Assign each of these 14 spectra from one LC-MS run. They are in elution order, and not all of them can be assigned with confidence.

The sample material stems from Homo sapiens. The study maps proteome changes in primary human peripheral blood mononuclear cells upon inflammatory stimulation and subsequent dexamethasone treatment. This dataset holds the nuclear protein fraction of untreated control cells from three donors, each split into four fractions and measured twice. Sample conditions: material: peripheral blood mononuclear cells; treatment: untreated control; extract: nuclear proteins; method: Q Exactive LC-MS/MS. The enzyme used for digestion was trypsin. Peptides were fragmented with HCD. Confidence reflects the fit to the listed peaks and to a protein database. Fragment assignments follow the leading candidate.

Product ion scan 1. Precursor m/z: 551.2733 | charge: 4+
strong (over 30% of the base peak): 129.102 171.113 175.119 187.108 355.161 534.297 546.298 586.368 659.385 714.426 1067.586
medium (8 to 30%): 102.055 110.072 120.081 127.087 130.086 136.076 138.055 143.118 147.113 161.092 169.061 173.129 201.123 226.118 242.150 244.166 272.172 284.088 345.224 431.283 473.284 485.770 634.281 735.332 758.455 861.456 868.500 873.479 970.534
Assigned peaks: 534.30 [y9++] | 129.10 [y1-H2O] | 659.39 [y5] | 546.30 [y4] | 1067.59 [y9] | 284.09 [b3-H2O] | 102.06 [a1] | 147.11 [y1] | 758.46 [y6] | 169.06 [b2-H2O] | 873.48 [y7] | 970.53 [y8] | 130.09 [y1-NH3] | 485.77 [y8++]
Match: EGDVTSGM[Oxidation]VKDPPDVLDRQK
Confidence in the match: high, 90%
Molecular formula: C91H152N26O35S
Error: +0.3 ppm
Bond coverage: 7 of 19
Protein's organism: Homo sapiens
Stretches of unproven order: E1-D11, D17-Q19

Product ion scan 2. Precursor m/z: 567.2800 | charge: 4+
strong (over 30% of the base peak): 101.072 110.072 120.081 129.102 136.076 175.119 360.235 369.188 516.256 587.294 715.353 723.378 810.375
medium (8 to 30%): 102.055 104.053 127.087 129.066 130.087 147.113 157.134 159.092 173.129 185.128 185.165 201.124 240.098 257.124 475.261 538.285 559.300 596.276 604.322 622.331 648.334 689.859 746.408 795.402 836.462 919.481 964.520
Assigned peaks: 120.08 [immonium F] | 516.26 [b4] | 587.29 [b5] | 101.07 [immonium Q] | 360.24 [y3] | 723.38 [y6] | 175.12 [y1] | 369.19 [b3] | 715.35 [b6] | 836.46 [y7] | 622.33 [y5] | 104.05 [immonium M] | 604.32 [y5-H2O] | 964.52 [y8] | 538.29 [y9-H2O++] | 159.09 [y4+++] | 559.30 [a5] | 475.26 [y4] | 257.12 [QQ internal]
Match: RPDFAQQQAMQ[Deamidated]QLTFDGKR
Confidence in the match: low, 60%
Other contenders: RPDFAQQQ[Deamidated]AMQQLTFDGKR, very low, 20%; RPDFAQQ[Deamidated]QAMQQLTFDGKR, very low, 15%
The doubt is over which residue is modified.
Protein's organism: Homo sapiens

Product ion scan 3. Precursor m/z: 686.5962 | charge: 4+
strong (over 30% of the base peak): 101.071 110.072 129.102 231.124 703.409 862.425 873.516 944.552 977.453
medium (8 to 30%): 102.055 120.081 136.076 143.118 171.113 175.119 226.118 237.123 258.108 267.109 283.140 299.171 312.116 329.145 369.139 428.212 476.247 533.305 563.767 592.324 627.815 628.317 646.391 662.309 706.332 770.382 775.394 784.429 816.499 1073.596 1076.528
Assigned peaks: 862.43 [y8] | 977.45 [y9] | 110.07 [immonium H] | 662.31 [y6] | 175.12 [y1] | 120.08 [immonium F] | 775.39 [y7] | 1076.53 [y10] | 476.25 [y4] | 770.38 [b14++] | 628.32 [b11++ isotope] | 102.06 [immonium E] | 627.82 [b11++]
Match: KHEGFERDLAALGDKVN[Deamidated]SLGETAER
Confidence in the match: high, 90%
Molecular formula: C116H187N35O42
Error: -0.6 ppm
Bond coverage: 9 of 24
Protein's organism: Homo sapiens
Stretches of unproven order: K1-A11, L12-D14, G20-E21, T22-E24

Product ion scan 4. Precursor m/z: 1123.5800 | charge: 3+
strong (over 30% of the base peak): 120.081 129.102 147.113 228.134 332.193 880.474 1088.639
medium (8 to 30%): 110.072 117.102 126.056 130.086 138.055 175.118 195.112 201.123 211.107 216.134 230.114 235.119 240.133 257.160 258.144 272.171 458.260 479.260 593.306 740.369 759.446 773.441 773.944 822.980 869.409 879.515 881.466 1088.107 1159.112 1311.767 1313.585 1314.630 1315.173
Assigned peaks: 129.10 [y1-H2O] | 120.08 [immonium F] | 147.11 [y1] | 332.19 [y3] | 110.07 [immonium H] | 822.98 [b15++] | 740.37 [y6] | 593.31 [y5] | 258.14 [y2-NH3] | 458.26 [b4] | 1311.77 [b12] | 216.13 [SK internal] | 479.26 [y4] | 235.12 [PH internal] | 773.94 [b14++ isotope] | 869.41 [y7] | 240.13 [y4++] | 201.12 [b2] | 879.52 [b16++] | 773.44 [b14++] | 257.16 [y2-H2O] | 130.09 [y1-NH3] | 1313.59 [y11]
Match: ISKEVLAGRPLFPHVLC[Carbamidomethyl]HNC[Carbamidomethyl]AVEFNFGQK via the M+1 peak
Confidence in the match: high, 90%
Molecular formula: C152H235N43O40S2
Bond coverage: 13 of 28
Protein's organism: Homo sapiens
Stretches of unproven order: I1-S2, K3-E4, V5-F12, P13-H14, C17-H18, N19-V22, G27-Q28

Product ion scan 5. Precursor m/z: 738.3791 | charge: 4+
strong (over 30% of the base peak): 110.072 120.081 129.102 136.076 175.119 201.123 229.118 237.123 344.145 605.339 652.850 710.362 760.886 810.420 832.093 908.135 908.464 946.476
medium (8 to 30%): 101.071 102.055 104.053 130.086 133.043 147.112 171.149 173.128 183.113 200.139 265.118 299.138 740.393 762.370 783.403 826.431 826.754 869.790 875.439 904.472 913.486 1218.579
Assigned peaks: 760.89 [y14++] | 652.85 [y12++] | 810.42 [y15++] | 344.15 [b3] | 120.08 [immonium F] | 908.46 [y24+++ isotope] | 201.12 [a2] | 832.09 [y22+++] | 175.12 [y1] | 229.12 [b2] | 710.36 [y13++] | 908.14 [y24+++] | 946.48 [y25+++] | 1218.58 [b10] | 101.07 [immonium Q] | 102.06 [immonium E] | 869.79 [y23+++] | 913.49 [y8-NH3]
Match: IDDIFERSQNIVTDSSSLSAEAIRQR
Confidence in the match: high, 90%
Molecular formula: C123H204N38O46
Error: +2.7 ppm
Bond coverage: 10 of 25
Protein's organism: Homo sapiens
Stretches of unproven order: F5-N10, S15-Q25

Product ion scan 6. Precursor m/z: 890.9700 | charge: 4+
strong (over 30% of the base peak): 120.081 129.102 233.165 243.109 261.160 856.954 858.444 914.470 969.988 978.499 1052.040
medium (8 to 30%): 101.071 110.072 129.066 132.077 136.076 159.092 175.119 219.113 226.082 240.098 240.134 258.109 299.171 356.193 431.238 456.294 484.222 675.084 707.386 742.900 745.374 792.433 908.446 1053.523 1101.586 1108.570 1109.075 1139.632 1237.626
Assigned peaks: 233.17 [a2] | 120.08 [immonium F] | 1052.04 [y17++] | 914.47 [y15++] | 978.50 [y16++] | 856.95 [y14++] | 261.16 [b2] | 969.99 [y16-NH3++] | 792.43 [y13++] | 742.90 [y12++] | 1109.08 [y18++ isotope] | 175.12 [y1] | 707.39 [y11++] | 1108.57 [y18++] | 101.07 [immonium Q] | 240.10 [EQ-H2O internal] | 431.24 [y3] | 258.11 [EQ internal]
Match: FIEQEKAKLEQLFQDEVAKAQQLREEQQR via the M+1 peak
Confidence in the match: high, 90%
Molecular formula: C155H251N45O51
Bond coverage: 11 of 28
Protein's organism: Homo sapiens
Stretches of unproven order: F1-I2, E3-Q11, K19-E26

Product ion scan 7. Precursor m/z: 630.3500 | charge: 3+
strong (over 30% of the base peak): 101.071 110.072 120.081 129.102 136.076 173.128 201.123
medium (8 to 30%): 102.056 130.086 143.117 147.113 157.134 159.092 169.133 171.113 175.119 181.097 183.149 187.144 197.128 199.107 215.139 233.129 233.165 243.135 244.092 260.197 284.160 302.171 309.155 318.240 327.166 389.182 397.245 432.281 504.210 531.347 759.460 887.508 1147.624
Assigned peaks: 173.13 [a2] | 129.10 [y1-H2O] | 136.08 [immonium Y] | 201.12 [b2] | 101.07 [immonium Q] | 284.16 [b3-H2O] | 187.14 [TI-CO internal] | 309.16 [PTQ-H2O internal] | 130.09 [y1-NH3] | 147.11 [y1] | 1147.62 [y10] | 302.17 [b3] | 327.17 [PTQ internal] | 215.14 [TI internal] | 397.25 [b4-H2O] | 181.10 [PT-H2O internal] | 504.21 [PYQD internal] | 432.28 [y4] | 197.13 [TI-H2O internal] | 260.20 [y2] | 244.09 [QD internal] | 389.18 [QPY internal] | 199.11 [PT internal] | 531.35 [y5] | 887.51 [y8] | 171.11 [PT-CO internal] | 759.46 [y7]
Match: TVTIPTQPYQDIVTALK via the M+1 peak
Confidence in the match: moderate, 65%
Other contenders: TVTIPTQ[Deamidated]PYQDIVTALK, very low, 25%
Protein's organism: Homo sapiens

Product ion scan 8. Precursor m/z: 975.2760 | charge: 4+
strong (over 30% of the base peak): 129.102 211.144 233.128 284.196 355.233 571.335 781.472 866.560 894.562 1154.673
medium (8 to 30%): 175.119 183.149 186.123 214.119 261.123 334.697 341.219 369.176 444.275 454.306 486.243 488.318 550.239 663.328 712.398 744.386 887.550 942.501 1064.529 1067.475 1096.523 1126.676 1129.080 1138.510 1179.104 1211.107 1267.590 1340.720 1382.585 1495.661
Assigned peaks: 894.56 [b8] | 781.47 [b7] | 866.56 [a8] | 1154.67 [b10] | 571.34 [b5] | 334.70 [b6++] | 175.12 [y1] | 444.28 [y7++] | 488.32 [y4] | 1064.53 [y18-CH4SO++] | 1126.68 [a10] | 887.55 [y7] | 1179.10 [y20-CH4SO++] | 1211.11 [y20++] | 1096.52 [y18++]
Match: RFPVAPLIPYPLITKEDINAIEM[Oxidation]EEDKRDLISR
Confidence in the match: high, 90%
Molecular formula: C175H285N45O53S
Error: +1.0 ppm
Bond coverage: 10 of 32
Protein's organism: Homo sapiens
Stretches of unproven order: R1-A5, P9-Y10, P11-I13, T14-K15, E16-D26, K27-D29, L30-S32

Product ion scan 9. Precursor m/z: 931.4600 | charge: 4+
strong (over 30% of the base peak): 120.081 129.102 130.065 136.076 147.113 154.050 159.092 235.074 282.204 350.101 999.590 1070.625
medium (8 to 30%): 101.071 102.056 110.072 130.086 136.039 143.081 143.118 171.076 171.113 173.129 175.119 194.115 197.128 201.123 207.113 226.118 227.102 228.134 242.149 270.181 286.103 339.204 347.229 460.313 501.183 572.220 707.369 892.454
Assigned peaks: 129.10 [y1-H2O] | 136.08 [immonium Y] | 159.09 [immonium W] | 350.10 [b3] | 235.07 [b2] | 147.11 [y1] | 999.59 [y10] | 1070.63 [y11] | 130.09 [y1-NH3] | 171.08 [b2-CH4SO] | 286.10 [b3-CH4SO] | 226.12 [AGP internal] | 347.23 [y3] | 460.31 [y4] | 102.06 [immonium E]
Match: SM[Oxidation]DLSEYIIRGDDEEWNEVLNKAGPNASIISLK
Confidence in the match: low, 60%
Other contenders: something unlisted, low, 40%

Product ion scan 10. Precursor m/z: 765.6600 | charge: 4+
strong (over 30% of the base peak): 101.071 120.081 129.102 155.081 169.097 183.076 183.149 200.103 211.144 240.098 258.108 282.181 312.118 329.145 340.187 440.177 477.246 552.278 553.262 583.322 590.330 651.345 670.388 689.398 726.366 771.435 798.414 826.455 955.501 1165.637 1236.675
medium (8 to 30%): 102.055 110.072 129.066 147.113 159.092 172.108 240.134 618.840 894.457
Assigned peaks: 120.08 [immonium F] | 1165.64 [y10] | 129.10 [y1-H2O] | 583.32 [y10++] | 440.18 [b4-NH3] | 183.15 [PL-CO internal] | 169.10 [PA internal] | 651.35 [b6-H2O] | 826.46 [y7] | 329.15 [b3] | 553.26 [b5-NH3] | 477.25 [y4] | 689.40 [y6] | 312.12 [b3-NH3] | 798.41 [b7-H2O] | 590.33 [y5] | 211.14 [PL internal] | 726.37 [PLEKEE internal] | 183.08 [b2-NH3] | 101.07 [a1] | 340.19 [PLE internal] | 955.50 [y8] | 1236.68 [y11] | 282.18 [PAI internal] | 240.10 [EQ-H2O internal] | 200.10 [b2] | 258.11 [EQ internal] | 552.28 [b5-H2O] | 102.06 [immonium E] | 110.07 [immonium H] | 147.11 [y1] | 172.11 [a2] | 159.09 [immonium W] | 618.84 [y11++]
Match: QAEQLVFPLEKEEPAIAPIEHVLSGWK via the M+1 peak
Confidence in the match: high, 90%
Molecular formula: C142H220N34O41
Bond coverage: 10 of 26
Protein's organism: Homo sapiens
Stretches of unproven order: Q1-A2, Q4-I16, P18-I19, S24-W26

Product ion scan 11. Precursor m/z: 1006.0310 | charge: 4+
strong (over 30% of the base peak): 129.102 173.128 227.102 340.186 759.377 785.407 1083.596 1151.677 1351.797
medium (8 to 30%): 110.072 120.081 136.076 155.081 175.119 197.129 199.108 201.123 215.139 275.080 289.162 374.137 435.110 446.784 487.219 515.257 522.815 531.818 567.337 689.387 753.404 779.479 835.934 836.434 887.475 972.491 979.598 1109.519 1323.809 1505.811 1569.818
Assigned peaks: 759.38 [y6] | 227.10 [PE internal] | 173.13 [a2] | 1083.60 [y9] | 340.19 [PEI internal] | 785.41 [y13++] | 1351.80 [b13] | 201.12 [b2] | 199.11 [TP internal] | 289.16 [y2] | 515.26 [y4] | 887.48 [y7] | 836.43 [y14++ isotope] | 175.12 [y1] | 374.14 [PEM[Oxidation] internal] | 1505.81 [y13-CH4SO] | 835.93 [y14++] | 120.08 [immonium F] | 979.60 [b9] | 753.40 [y13-CH4SO++] | 1569.82 [y13] | 1109.52 [y18++] | 215.14 [LT internal] | 197.13 [PV internal] | 1323.81 [a13] | 155.08 [PG internal] | 275.08 [NC[Carbamidomethyl] internal] | 487.22 [PEM[Oxidation]L internal] | 435.11 [NC[Carbamidomethyl]C[Carbamidomethyl] internal] | 972.49 [y16++]
Match: SIPGLLRLEISTAPEIINC[Carbamidomethyl]C[Carbamidomethyl]LTPEM[Oxidation]LPVKPFPENR
Confidence in the match: high, 90%
Molecular formula: C178H294N46O53S3
Error: +1.6 ppm
Bond coverage: 13 of 34
Protein's organism: Homo sapiens
Stretches of unproven order: S1-I2, P3-E9, I10-A13, P14-I17, N18-C19, C20-L21, P23-L26, P27-V28, P30-F31, P32-E33

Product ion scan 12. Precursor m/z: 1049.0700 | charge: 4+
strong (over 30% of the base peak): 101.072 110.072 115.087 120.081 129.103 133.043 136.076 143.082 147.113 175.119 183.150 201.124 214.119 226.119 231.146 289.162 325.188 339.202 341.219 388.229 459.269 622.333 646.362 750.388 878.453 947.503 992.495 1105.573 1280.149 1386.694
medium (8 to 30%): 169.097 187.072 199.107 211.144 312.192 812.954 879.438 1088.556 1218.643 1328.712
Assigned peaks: 226.12 [PQ internal] | 136.08 [immonium Y] | 992.50 [y8] | 1105.57 [y9] | 289.16 [y2] | 459.27 [y4] | 175.12 [y1] | 622.33 [y5] | 101.07 [immonium Q] | 750.39 [y6] | 878.45 [y7] | 214.12 [VN internal] | 183.15 [PL-CO internal] | 341.22 [QLV internal] | 388.23 [y3] | 339.20 [PQL internal] | 201.12 [IS internal] | 110.07 [immonium H] | 1218.64 [y10] | 199.11 [b2] | 211.14 [PL internal] | 1088.56 [y9-NH3] | 312.19 [b3] | 1328.71 [b13]
Match: TPLPN[Deamidated]LHPGLVSTPISPQLVNQQLVMAQLLNQQYAVNR
Confidence in the match: very low, 20%
Other contenders: TPLPNLHPGLVSTPISPQLVN[Deamidated]QQLVMAQLLNQQYAVNR, very low, 15%; TPLPNLHPGLVSTPISPQLVNQQ[Deamidated]LVMAQLLNQQYAVNR, very low, 10%; TPLPNLHPGLVSTPISPQ[Deamidated]LVNQQLVMAQLLNQQYAVNR, very low, 10%; something unlisted, low, 45%
The doubt is over which residue is modified.

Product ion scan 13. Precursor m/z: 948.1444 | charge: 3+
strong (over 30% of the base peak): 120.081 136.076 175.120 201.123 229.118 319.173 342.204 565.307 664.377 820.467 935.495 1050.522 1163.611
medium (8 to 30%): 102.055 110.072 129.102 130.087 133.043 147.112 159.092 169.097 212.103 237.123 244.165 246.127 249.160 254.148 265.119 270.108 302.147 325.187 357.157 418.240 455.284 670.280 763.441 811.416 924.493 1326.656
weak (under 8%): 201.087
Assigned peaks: 136.08 [immonium Y] | 229.12 [b2] | 935.50 [y9] | 1050.52 [y10] | 820.47 [y8] | 664.38 [y6] | 565.31 [y5] | 342.20 [b3] | 120.08 [immonium F] | 1163.61 [y11] | 175.12 [y1] | 319.17 [y3] | 201.12 [a2] | 418.24 [y4] | 133.04 [immonium C(cam)] | 102.06 [immonium E] | 924.49 [b9-H2O] | 1326.66 [y12] | 763.44 [y7] | 811.42 [b8-H2O] | 237.12 [TY-CO internal] | 455.28 [b4] | 265.12 [TY internal] | 302.15 [y3-NH3] | 201.09 [AE internal]
Match: VELLGETSIAEC[Carbamidomethyl]LTYLDN[Deamidated]GVVFVGSR
Confidence in the match: very high, 99%
Molecular formula: C125H200N30O43S
Error: +0.3 ppm
Bond coverage: 14 of 25
Protein's organism: Homo sapiens
Stretches of unproven order: V1-E2, G5-T14, G24-S25

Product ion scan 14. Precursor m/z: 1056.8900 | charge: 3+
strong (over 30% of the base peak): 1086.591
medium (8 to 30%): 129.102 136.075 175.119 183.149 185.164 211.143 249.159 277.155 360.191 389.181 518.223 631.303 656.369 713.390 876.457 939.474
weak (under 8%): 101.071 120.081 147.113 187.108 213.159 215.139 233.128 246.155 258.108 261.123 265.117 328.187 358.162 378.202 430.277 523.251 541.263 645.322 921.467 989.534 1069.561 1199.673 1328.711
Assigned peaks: 1086.59 [y10] | 136.08 [immonium Y] | 713.39 [y7] | 876.46 [y8] | 389.18 [PYQ internal] | 518.22 [PYQE internal] | 185.16 [VL-CO internal] | 211.14 [LP internal] | 183.15 [LP-CO internal] | 360.19 [b3-H2O] | 175.12 [y1] | 277.16 [b2] | 656.37 [y6] | 249.16 [a2] | 631.30 [PYQEL internal] | 939.47 [b8] | 378.20 [b3] | 1199.67 [y11] | 213.16 [VL internal] | 233.13 [PY-CO internal] | 258.11 [QE internal] | 1328.71 [y12] | 921.47 [b8-H2O] | 523.25 [b4-H2O] | 101.07 [immonium Q] | 541.26 [b4] | 261.12 [PY internal] | 430.28 [y4] | 187.11 [VS internal] | 265.12 [YT internal] | 1069.56 [y10-NH3] | 246.16 [y2] | 989.53 [y9]
Match: IYTYIGEVLVSVN[Deamidated]PYQELPLYGPEAIAR
Confidence in the match: low, 50%
Other contenders: IYTYIGEVLVSVNPYQ[Deamidated]ELPLYGPEAIAR, very low, 35%; IYTYIGEVLVSVNPYQELPLYGPEAIAR via the M+1 peak, very low, 15%
Protein's organism: Homo sapiens